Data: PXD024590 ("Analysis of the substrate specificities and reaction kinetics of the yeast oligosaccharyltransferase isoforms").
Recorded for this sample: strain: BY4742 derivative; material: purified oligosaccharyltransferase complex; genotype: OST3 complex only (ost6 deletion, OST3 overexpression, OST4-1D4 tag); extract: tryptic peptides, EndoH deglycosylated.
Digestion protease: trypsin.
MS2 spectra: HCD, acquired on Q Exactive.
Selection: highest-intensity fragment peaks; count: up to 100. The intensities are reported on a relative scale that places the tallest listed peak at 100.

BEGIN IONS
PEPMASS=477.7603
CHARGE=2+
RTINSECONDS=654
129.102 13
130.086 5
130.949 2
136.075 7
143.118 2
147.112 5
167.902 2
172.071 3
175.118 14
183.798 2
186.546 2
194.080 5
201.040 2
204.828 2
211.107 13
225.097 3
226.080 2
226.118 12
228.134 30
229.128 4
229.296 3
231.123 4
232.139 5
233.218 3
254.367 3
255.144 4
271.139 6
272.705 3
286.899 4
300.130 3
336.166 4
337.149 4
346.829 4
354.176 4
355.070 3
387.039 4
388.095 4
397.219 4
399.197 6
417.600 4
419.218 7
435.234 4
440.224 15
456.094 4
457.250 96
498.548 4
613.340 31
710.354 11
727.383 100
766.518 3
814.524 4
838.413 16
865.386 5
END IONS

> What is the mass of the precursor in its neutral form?
A neutral mass of 953.506 Da follows from (m/z − 1.00728) × 2.

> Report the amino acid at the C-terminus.
Arginine, i.e. R.

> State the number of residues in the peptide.
Residues: 9.

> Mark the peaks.
internal NG 172.071; y1 175.118; b2-NH3 211.107; internal PQ 226.118; b2 228.134; y4++ 229.128; y2 232.139; internal NGV 271.139; internal QNG 300.130; b4 399.197; y4-NH3 440.224; y4 457.250; y6 613.340; y7-NH3 710.354; y7 727.383; y8-NH3 838.413

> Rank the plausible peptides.
VQNGVPQGR 0.99

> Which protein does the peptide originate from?
mRNA export factor GLE2 (GLE2, P40066), residues 66 to 74.

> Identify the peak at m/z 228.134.
m/z 228.134: b2, the first 2 residues (VQ), charge 1+.

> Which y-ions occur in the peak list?
y1, y2, y4, y6 and y7.

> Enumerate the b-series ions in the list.
b2 and b4.